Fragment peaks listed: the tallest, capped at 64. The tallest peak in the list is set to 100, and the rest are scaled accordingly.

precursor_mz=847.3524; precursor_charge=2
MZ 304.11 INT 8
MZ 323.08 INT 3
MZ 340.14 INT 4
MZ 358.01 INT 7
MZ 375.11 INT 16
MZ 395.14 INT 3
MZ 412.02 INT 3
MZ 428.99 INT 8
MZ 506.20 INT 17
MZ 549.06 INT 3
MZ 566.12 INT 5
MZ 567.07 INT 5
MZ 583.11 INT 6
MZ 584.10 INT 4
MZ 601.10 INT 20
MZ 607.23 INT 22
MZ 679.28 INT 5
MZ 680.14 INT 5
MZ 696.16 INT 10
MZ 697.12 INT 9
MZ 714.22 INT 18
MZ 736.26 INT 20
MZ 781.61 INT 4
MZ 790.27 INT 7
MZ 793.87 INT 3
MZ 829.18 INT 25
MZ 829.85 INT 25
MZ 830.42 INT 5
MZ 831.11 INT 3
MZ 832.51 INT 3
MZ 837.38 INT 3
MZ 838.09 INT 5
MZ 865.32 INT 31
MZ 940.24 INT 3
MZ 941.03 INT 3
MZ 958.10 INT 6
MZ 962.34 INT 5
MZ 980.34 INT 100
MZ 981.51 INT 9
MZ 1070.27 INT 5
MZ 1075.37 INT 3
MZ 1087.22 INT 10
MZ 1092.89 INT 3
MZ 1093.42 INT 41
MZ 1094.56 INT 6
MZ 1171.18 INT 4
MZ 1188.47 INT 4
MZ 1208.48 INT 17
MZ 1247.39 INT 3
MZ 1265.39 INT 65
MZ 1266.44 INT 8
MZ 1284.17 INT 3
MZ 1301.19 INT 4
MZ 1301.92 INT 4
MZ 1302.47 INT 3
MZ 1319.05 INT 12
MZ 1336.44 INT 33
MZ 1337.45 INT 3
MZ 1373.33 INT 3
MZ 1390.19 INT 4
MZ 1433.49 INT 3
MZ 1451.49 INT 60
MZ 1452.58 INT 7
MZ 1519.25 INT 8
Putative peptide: NQDAGDIDEETMAER (0.99)
Mods: none
Formula: C65H104N20O31S
Calculated monoisotopic mass: 1692.6897 Da
Explained intensity: 81%
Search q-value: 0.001
Marked peaks: 304.11: y2, 340.14: b3-H2O, 358.01: b3, 375.11: y3, 412.02: b4-NH3, 428.99: b4, 506.20: y4, 583.11: b6-H2O, 601.10: b6, 607.23: y5, 696.16: b7-H2O, 714.22: b7, 736.26: y6, 790.27: y14++, 829.18: b8, 865.32: y7, 940.24: b9-H2O, 962.34: y8-H2O, 980.34: y8, 981.51: y8 isotope, 1070.27: b10-NH3, 1075.37: y9-H2O, 1087.22: b10, 1093.42: y9, 1094.56: y9 isotope, 1188.47: b11, 1208.48: y10, 1247.39: y11-H2O, 1265.39: y11, 1266.44: y11 isotope, 1302.47: b12-NH3, 1336.44: y12, 1337.45: y12 isotope, 1373.33: b13-NH3, 1433.49: y13-H2O, 1451.49: y13, 1452.58: y13 isotope

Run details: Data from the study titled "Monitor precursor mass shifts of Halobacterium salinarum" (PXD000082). Species in the dataset: Halobacterium salinarum and Homo sapiens. Conditions of this sample: strain: NRC-1; material: gas vesicle-depleted cell lysate; medium: complex Halobacterium medium with trace metals (CM+). Proteolysis: trypsin. Tandem mass spectra were obtained on LTQ Orbitrap by means of CID fragmentation. MS2 resolution: low (0.5 m/z tolerance).